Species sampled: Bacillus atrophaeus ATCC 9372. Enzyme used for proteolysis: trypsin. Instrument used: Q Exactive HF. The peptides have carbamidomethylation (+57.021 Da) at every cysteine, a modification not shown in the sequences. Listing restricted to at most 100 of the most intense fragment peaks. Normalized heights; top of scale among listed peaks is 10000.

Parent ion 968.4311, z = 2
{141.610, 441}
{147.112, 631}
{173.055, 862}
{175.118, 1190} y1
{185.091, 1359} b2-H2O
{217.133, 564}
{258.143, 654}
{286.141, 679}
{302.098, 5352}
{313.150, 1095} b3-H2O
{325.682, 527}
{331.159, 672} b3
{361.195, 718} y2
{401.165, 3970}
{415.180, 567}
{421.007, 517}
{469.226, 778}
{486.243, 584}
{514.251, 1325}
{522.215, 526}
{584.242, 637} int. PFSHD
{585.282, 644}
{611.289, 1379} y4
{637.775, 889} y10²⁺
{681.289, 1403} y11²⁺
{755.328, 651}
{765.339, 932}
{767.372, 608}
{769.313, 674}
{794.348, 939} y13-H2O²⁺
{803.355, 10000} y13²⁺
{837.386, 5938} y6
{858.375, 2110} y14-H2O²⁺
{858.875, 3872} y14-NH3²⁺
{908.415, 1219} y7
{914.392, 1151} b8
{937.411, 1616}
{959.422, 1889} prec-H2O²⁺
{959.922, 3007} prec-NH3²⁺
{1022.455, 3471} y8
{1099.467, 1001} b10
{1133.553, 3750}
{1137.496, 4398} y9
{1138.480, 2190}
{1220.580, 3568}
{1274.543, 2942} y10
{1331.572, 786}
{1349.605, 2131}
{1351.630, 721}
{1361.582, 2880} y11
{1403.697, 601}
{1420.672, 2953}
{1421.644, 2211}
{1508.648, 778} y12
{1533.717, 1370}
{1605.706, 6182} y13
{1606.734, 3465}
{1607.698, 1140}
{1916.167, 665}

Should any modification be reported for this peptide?
Nope.

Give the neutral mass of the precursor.
Neutral mass = 2 × (m/z − 1.00728) = 1934.848 Da.

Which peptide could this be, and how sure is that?
TTQPFSHDNAPESYWR
Est. probability: 0.99
Probably co-isolated: DGEVLAESPVTAKDDMEK (2+, m/z 967.46): 147.112: y1; 173.055: b2; 302.098: b3; 401.165: b4; 522.215: y4; 585.282: b6; 765.339: y6; 1220.580: y11